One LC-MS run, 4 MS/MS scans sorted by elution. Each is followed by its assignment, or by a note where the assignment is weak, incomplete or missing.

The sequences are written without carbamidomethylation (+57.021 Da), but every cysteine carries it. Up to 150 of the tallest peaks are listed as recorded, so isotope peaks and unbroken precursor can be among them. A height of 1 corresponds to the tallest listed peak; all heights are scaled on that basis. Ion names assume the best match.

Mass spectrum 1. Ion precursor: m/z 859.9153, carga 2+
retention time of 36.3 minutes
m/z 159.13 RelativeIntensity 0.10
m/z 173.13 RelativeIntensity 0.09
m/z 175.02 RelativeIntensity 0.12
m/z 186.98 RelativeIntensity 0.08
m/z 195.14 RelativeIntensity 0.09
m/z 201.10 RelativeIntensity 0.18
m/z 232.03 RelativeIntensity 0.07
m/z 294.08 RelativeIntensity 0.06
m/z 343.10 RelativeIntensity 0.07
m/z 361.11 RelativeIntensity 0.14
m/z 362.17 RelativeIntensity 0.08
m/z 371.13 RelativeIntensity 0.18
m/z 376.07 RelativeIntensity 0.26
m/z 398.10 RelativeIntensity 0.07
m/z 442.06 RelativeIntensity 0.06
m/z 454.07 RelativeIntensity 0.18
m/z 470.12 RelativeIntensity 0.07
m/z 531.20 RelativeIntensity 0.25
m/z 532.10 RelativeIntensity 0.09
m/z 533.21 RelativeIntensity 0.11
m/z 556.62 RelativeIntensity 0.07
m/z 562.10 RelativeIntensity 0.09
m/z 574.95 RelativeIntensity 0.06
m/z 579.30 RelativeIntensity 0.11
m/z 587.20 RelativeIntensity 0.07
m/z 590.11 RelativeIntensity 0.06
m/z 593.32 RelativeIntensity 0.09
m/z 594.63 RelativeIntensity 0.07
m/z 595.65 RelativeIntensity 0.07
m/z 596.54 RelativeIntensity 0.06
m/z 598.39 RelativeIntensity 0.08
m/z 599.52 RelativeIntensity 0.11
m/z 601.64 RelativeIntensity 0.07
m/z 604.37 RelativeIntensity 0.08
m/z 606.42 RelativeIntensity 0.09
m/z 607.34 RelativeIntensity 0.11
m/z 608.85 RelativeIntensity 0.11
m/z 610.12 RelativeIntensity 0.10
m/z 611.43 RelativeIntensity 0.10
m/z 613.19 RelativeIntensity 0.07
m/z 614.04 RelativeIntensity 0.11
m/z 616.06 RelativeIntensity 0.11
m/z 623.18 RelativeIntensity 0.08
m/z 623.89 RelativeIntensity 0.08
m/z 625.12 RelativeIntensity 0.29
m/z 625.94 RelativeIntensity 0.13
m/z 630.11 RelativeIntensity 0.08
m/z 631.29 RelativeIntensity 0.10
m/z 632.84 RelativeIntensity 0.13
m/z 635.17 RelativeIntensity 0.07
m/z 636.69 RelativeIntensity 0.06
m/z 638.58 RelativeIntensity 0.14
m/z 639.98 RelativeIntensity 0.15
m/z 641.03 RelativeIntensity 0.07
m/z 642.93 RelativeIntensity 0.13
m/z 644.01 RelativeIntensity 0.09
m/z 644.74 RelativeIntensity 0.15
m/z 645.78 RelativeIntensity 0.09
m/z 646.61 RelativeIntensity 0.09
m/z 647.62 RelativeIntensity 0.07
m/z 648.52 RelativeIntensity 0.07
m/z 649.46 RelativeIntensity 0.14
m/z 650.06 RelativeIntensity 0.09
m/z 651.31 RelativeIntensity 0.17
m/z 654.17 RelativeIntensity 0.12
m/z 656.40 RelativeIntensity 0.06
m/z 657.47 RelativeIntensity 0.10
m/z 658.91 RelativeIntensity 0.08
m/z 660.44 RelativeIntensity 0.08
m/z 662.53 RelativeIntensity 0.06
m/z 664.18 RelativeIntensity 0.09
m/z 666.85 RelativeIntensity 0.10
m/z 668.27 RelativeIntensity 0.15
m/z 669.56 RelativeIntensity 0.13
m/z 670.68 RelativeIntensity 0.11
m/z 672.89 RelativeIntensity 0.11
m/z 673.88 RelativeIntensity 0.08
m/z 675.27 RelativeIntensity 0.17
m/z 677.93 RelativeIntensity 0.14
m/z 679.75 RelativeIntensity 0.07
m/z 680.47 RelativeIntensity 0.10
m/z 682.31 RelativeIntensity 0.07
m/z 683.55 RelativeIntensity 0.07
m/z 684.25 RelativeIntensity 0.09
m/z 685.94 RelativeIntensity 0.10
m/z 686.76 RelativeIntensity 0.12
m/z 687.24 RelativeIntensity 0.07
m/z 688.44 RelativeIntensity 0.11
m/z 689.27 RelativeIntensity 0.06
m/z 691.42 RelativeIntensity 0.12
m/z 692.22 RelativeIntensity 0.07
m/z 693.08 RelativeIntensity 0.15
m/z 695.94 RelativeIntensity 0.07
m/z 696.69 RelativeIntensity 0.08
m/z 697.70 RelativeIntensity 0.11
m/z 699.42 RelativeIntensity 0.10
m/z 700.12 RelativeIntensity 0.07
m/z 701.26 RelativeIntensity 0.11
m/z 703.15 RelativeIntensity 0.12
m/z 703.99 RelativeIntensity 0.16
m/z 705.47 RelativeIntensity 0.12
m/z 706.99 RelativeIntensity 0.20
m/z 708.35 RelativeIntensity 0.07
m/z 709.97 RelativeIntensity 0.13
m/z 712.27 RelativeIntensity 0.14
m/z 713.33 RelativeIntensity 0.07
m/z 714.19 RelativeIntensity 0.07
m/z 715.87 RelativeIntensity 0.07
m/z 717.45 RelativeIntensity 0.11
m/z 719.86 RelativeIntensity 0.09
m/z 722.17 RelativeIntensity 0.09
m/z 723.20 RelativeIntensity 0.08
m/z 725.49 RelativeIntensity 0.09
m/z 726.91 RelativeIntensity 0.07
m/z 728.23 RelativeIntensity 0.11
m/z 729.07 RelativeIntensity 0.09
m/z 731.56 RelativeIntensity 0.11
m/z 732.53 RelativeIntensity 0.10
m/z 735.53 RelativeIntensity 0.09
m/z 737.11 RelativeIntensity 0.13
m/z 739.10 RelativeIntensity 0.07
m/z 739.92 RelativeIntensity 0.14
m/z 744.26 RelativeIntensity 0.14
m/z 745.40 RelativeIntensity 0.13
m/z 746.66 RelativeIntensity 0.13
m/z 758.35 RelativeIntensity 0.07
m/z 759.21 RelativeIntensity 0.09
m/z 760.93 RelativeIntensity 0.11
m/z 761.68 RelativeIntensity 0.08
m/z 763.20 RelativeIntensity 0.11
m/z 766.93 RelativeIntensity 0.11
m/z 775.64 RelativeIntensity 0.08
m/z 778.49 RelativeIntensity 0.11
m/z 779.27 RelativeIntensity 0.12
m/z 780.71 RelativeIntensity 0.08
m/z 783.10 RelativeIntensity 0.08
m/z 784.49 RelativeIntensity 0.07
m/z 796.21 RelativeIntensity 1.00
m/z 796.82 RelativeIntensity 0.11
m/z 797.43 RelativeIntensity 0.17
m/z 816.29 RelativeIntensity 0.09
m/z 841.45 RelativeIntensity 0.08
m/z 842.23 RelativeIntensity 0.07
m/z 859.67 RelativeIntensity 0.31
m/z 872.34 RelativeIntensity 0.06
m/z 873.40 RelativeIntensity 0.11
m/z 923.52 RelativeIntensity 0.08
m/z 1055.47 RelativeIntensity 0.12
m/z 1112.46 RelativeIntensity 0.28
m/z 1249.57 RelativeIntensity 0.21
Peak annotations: 796.21 y7, 1112.46 y11, 376.07 y3, 1249.57 y12, 371.13 b4, 201.10 b2, 1055.47 y10, 175.02 y1, 579.30 a6 or b12++, 607.34 b6, 699.42 y6, 562.10 y5, 664.18 b7, 173.13 a2, 923.52 b10, 343.10 a4, 682.31 y6-NH3, 470.12 b5
Candidate: SLIGVHGSGDPHADNSR - almost certain, 99%
PTMs: none
Chemical formula: C70H111N25O26
Precursor error: +1.7 ppm

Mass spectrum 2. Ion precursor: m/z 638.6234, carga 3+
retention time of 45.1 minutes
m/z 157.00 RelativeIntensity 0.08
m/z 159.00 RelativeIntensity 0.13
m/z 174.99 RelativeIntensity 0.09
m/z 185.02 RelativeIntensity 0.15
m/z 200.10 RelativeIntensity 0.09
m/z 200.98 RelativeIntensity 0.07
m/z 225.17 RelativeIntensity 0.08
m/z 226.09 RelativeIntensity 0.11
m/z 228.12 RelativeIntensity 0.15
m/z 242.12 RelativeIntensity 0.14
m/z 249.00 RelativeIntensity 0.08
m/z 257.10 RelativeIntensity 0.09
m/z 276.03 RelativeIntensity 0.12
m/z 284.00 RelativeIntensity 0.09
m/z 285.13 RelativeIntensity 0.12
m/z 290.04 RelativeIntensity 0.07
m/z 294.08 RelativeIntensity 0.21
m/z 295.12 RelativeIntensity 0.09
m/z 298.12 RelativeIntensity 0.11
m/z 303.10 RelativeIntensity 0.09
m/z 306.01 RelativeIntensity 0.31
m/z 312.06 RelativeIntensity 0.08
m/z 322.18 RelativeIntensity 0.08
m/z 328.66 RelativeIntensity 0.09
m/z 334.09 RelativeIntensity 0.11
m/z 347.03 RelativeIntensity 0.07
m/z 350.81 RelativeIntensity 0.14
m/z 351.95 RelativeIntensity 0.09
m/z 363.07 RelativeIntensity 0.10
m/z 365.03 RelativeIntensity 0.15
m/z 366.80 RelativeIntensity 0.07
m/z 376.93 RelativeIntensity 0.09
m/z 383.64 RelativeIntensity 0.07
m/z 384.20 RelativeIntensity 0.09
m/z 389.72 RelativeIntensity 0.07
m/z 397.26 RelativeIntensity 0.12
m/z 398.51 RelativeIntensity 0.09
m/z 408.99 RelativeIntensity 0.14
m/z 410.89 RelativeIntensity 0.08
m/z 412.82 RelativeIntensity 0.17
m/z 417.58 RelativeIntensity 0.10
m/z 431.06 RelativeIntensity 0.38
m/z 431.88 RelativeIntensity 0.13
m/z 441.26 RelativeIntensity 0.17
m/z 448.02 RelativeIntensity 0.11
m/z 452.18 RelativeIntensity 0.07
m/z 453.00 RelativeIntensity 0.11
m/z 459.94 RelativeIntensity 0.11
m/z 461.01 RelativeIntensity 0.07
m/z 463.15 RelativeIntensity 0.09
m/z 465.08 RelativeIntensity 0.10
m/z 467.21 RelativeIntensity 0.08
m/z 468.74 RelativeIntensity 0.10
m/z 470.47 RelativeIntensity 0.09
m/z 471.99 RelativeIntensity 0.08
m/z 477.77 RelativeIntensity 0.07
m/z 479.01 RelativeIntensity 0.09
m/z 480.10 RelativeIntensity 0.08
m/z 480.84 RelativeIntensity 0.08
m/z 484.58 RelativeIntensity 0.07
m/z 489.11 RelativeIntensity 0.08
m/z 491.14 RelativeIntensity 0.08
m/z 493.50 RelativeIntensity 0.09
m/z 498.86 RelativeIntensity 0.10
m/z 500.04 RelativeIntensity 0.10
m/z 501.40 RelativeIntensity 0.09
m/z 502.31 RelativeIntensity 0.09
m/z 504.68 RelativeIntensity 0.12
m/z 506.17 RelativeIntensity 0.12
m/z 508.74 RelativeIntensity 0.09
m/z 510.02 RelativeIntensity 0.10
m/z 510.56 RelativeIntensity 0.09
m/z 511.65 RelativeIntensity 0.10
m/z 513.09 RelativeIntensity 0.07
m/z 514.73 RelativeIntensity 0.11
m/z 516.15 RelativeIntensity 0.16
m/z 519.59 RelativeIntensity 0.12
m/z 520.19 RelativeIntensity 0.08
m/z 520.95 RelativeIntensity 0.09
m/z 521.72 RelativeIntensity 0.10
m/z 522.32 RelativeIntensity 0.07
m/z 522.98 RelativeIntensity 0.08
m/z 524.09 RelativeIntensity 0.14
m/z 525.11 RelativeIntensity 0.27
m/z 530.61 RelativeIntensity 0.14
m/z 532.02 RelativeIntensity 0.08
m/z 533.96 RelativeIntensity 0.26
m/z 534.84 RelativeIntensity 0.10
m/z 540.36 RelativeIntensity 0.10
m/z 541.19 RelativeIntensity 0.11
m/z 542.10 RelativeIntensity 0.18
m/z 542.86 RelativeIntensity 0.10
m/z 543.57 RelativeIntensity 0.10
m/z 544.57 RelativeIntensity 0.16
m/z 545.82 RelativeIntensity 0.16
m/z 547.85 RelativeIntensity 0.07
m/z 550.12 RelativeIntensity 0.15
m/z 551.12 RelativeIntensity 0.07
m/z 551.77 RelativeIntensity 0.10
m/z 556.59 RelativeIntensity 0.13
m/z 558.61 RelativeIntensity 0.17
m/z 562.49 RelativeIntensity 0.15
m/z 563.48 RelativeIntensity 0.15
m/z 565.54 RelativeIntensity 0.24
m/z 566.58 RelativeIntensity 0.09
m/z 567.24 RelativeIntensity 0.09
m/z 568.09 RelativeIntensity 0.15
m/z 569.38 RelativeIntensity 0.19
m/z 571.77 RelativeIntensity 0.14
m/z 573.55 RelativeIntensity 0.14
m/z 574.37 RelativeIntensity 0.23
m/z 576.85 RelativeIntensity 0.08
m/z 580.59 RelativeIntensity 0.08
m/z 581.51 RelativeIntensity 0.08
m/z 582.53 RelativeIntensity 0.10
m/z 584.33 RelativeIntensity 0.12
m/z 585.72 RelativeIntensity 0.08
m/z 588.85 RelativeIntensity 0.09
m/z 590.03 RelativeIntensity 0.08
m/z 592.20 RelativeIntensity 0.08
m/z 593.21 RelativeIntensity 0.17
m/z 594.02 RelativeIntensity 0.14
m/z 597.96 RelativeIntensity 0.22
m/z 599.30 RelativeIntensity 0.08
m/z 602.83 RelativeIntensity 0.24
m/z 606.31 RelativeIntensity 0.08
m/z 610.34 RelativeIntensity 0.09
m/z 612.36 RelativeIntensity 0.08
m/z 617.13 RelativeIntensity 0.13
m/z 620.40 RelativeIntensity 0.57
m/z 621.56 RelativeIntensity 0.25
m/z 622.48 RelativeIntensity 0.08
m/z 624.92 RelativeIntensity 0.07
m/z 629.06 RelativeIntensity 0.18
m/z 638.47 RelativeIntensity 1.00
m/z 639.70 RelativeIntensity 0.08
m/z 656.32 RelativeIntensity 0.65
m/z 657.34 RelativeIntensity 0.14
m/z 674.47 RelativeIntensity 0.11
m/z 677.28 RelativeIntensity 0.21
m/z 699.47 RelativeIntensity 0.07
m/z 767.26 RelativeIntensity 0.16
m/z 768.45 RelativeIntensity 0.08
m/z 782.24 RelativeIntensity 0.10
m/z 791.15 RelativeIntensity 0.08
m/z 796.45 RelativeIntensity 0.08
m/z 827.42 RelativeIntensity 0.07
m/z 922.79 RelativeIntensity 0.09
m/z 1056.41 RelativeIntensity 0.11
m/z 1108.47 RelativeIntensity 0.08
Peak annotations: 656.32 y5, 431.06 y3, 306.01 a2, 565.54 b9++, 294.08 y2, 677.28 y11++, 657.34 y5 13C, 431.88 y3 13C, 159.00 imm W, 1056.41 y9, 448.02 b3, 334.09 b2
Candidate: M[Oxidation]WNLHCSGQQPQHFK - highly likely, 90%
PTMs: oxidation on M1
Chemical formula: C83H120N26O23S2
Precursor error: +1.2 ppm

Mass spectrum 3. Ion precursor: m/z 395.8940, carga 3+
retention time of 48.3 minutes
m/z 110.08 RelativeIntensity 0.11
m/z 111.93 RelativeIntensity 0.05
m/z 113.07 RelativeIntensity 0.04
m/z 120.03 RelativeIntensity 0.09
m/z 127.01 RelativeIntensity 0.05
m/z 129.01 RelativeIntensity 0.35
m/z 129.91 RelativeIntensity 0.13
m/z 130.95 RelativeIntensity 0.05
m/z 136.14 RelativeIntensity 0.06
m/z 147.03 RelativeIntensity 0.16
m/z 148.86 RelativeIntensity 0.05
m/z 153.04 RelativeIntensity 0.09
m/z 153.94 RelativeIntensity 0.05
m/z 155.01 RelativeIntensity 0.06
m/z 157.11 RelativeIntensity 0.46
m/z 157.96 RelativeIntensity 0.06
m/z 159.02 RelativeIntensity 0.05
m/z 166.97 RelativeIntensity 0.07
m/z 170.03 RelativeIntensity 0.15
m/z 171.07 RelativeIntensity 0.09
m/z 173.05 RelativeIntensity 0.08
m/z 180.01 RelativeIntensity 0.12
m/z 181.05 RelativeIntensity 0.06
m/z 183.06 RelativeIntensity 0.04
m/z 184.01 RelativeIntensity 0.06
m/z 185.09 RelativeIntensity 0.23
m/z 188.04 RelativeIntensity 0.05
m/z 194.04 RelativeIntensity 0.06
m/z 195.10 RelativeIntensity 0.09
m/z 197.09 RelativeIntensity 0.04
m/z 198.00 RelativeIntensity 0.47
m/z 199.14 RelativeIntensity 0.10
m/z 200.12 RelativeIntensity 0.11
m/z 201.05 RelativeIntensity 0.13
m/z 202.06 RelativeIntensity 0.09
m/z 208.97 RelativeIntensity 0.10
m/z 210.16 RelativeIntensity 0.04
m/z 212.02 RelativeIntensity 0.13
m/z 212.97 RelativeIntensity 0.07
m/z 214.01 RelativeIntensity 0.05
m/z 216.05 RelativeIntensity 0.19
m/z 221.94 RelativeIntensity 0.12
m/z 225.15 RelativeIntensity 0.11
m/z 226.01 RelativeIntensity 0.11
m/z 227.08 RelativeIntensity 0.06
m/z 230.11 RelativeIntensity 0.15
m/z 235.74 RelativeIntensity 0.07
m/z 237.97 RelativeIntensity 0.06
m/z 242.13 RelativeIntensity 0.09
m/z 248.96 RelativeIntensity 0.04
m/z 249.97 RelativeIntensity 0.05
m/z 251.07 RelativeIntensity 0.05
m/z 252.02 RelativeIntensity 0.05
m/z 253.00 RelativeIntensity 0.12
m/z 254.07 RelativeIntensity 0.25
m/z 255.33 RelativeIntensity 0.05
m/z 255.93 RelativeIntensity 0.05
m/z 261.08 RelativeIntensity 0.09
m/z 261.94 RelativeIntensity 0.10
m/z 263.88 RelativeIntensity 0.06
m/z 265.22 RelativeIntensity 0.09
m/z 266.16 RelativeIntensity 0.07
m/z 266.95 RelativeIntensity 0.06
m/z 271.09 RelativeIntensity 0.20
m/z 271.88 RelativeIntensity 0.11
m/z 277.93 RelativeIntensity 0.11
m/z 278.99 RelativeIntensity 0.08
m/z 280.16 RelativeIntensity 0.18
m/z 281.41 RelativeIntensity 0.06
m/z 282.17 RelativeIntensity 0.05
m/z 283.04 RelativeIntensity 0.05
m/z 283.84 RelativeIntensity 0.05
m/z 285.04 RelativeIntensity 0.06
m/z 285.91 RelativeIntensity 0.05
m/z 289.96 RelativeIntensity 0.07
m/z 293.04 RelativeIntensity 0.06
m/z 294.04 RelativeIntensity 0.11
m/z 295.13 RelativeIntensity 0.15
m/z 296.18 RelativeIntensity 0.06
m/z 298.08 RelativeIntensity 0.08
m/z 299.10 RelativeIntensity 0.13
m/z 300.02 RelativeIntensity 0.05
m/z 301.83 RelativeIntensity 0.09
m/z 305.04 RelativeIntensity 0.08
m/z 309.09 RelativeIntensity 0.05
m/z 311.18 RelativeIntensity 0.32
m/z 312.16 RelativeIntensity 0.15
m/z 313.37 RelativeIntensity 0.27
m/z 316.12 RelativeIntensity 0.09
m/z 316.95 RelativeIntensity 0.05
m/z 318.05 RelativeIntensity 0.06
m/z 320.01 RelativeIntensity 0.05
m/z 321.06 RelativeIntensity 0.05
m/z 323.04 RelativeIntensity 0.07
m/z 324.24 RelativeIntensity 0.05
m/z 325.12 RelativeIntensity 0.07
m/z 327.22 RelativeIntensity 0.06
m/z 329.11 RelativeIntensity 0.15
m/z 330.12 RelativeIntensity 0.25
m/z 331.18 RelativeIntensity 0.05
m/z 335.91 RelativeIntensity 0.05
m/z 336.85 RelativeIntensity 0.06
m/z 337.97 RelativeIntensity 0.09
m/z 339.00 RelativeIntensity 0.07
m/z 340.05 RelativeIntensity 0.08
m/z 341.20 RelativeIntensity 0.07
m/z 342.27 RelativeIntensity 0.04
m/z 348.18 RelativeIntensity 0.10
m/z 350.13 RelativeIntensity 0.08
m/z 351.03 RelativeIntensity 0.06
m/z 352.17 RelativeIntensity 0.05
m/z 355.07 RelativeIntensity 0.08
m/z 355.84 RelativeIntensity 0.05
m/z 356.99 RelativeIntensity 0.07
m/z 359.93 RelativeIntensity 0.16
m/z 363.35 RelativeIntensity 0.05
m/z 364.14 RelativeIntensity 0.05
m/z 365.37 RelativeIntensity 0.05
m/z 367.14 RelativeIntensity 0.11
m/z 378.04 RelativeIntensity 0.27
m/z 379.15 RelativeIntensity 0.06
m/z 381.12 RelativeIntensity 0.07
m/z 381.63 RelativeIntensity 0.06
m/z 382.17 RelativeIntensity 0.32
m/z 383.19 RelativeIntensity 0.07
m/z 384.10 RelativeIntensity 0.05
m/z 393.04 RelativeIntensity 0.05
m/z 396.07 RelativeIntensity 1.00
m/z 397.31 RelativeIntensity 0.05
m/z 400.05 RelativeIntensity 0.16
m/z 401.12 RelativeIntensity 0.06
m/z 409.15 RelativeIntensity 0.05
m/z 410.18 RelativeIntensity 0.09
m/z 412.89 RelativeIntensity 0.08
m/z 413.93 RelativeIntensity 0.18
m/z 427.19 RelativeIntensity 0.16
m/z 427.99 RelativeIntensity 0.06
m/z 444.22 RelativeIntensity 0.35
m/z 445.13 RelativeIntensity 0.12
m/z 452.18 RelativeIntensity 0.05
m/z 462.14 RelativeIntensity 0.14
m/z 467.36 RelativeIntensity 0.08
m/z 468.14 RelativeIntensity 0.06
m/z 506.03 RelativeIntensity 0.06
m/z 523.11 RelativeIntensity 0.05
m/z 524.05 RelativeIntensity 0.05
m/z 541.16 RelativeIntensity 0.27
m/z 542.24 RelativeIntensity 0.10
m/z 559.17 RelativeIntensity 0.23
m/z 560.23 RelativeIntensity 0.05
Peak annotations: 157.11 a2, 129.01 y1-H2O, 185.09 b2, 559.17 y5, 280.16 y5++, 147.03 y1, 462.14 y4, 348.18 y3, 261.08 y2, 560.23 y5 13C
Candidate: ALQSLIPNSNK picked at isotope +1 - almost certain, 99%
PTMs: none
Chemical formula: C51H89N15O17

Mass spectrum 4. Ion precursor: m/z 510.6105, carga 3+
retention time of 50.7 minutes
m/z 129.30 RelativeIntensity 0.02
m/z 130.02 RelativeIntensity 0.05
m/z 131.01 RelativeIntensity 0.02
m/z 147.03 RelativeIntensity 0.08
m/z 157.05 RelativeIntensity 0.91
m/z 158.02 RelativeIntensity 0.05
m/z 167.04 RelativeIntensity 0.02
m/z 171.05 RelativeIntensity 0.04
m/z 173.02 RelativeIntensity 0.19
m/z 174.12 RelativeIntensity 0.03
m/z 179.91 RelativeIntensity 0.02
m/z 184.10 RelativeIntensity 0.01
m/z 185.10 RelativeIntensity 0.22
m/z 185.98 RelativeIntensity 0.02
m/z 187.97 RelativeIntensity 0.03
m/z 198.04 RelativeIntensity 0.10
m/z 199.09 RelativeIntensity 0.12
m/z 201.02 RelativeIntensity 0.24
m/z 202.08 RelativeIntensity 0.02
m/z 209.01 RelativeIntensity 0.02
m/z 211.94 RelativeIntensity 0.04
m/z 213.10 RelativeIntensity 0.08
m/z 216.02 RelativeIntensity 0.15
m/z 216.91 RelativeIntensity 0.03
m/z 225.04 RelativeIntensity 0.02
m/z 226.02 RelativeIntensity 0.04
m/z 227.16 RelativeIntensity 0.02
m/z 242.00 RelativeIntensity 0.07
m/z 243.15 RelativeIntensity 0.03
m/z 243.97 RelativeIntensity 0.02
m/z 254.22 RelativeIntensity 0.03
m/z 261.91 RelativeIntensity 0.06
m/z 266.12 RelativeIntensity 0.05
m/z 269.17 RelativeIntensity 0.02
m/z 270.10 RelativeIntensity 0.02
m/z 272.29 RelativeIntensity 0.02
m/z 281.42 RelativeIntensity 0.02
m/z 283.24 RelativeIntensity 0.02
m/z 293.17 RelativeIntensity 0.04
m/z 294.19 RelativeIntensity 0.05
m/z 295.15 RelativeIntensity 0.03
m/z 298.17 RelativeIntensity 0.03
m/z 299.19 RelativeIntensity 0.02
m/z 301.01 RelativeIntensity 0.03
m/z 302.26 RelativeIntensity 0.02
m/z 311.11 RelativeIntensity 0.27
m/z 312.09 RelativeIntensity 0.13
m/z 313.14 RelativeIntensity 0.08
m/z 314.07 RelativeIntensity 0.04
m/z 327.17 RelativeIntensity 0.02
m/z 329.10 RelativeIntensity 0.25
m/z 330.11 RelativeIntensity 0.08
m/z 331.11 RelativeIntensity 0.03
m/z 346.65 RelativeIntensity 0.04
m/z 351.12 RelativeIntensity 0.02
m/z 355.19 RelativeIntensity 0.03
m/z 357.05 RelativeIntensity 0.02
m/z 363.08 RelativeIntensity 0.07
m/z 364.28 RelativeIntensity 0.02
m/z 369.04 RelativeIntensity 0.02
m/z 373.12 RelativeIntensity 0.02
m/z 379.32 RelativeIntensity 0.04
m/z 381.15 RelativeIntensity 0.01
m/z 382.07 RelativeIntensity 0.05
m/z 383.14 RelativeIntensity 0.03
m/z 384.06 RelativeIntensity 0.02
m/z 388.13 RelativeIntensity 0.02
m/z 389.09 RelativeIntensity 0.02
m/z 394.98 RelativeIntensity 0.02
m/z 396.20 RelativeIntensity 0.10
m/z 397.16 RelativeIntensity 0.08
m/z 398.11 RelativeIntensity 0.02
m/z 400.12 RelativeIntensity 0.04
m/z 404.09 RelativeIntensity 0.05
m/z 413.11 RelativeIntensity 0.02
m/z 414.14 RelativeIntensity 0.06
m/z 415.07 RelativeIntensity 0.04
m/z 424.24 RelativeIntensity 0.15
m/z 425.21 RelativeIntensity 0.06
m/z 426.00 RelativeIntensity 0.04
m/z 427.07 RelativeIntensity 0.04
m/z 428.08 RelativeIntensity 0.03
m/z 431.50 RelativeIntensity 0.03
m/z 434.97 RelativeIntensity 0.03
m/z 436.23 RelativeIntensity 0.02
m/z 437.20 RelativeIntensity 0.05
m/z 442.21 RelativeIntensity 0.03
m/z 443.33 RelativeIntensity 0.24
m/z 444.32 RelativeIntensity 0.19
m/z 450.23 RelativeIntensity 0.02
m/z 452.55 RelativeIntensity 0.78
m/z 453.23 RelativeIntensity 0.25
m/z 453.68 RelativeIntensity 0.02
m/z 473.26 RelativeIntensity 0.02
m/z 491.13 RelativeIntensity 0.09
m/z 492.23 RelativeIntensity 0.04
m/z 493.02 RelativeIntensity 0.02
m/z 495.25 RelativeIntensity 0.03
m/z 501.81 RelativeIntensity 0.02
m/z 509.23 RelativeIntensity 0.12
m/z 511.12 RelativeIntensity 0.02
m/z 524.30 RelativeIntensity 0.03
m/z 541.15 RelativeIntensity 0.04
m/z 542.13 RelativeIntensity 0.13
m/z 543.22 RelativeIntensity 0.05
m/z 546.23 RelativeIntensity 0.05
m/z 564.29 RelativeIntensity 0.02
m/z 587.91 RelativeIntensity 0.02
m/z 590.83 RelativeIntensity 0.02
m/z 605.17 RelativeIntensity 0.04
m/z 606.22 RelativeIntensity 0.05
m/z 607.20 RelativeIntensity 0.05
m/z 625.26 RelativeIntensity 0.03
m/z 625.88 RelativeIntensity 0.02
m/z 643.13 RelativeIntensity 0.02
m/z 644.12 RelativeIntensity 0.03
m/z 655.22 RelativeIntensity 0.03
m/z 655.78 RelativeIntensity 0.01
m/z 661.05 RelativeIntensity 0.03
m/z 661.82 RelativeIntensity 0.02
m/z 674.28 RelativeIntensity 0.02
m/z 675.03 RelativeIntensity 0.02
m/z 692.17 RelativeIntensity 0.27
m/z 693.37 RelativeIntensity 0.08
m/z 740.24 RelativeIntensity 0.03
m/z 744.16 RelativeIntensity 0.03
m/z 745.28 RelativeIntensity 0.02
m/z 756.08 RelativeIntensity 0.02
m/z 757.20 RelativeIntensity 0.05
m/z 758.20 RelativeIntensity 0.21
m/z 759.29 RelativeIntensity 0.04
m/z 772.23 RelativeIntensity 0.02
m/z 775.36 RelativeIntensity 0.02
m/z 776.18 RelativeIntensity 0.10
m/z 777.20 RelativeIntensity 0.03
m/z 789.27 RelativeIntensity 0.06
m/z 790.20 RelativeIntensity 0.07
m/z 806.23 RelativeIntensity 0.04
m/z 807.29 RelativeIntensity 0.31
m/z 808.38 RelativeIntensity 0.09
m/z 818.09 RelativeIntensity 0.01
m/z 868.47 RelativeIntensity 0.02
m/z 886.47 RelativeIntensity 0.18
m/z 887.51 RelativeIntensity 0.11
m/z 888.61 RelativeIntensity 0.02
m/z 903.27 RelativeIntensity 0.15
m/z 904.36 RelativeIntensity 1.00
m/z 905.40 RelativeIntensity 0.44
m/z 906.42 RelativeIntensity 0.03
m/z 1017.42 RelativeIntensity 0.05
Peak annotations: 904.36 y8, 157.05 a2, 452.55 y8++, 905.40 y8 13C, 807.29 y7, 692.17 b13++, 185.10 b2, 808.38 y7 13C, 491.13 y4, 147.03 y1, 363.08 y3, 1017.42 y9, 606.22 y5, 400.12 b4, 492.23 y4 13C
Candidate: ALQSLIPNSN[Deamidated]KTDK - about even, 50% / ALQSLIPN[Deamidated]SNKTDK - about even, 45%

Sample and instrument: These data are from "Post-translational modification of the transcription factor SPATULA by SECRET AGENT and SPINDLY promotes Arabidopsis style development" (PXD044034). Source species: Arabidopsis thaliana. Conditions of this sample: material: inflorescence. The sample was digested using trypsin. Peptides were fragmented with HCD and the spectra were recorded on Orbitrap Fusion. Expect fragment mass errors of up to 0.5 m/z.